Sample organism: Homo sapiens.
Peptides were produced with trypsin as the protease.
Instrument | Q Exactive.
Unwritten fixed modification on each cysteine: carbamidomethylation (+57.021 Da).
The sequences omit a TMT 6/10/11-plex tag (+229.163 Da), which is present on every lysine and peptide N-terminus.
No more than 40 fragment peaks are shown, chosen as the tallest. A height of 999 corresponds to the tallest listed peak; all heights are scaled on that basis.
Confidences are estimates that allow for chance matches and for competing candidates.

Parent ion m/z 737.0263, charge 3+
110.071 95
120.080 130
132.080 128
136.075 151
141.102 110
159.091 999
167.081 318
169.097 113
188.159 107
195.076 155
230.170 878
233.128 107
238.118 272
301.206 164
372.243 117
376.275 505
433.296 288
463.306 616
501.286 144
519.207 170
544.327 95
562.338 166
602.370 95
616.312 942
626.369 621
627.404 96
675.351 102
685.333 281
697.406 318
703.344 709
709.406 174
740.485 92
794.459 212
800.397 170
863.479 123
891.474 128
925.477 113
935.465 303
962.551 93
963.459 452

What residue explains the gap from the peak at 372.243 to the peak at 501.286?
The separation is 129.043, consistent with glutamate (E) at residue mass 129.043.

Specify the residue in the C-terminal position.
That is lysine (K).

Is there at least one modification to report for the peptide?
Yes. Present: phosphorylation on S10.

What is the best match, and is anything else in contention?
  AAEDSPYWVS[Phospho]PAYSK (confidence 99%)

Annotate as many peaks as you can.
136.075 imm(Y), 141.102 internal PA-CO, 159.091 imm(W), 169.097 internal PA, 230.170 cleaved tag, 301.206 b1, 372.243 b2, 376.275 y1, 463.306 y2, 501.286 b3, 616.312 b4, 626.369 y3, 675.351 a5, 685.333 b5-H2O, 697.406 y4, 703.344 b5, 794.459 y5, 800.397 b6, 863.479 y6-H3PO4, 935.465 a7, 962.551 y7-H3PO4, 963.459 b7

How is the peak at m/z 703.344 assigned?
The peak at m/z 703.344 comes from b5, that is, the first 5 residues (AAEDS), charge 1+.

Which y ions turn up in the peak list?
y1, y2, y3, y4 and y5.

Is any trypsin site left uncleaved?
It has none.

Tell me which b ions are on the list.
b1, b2, b3, b4, b5, b6 and b7.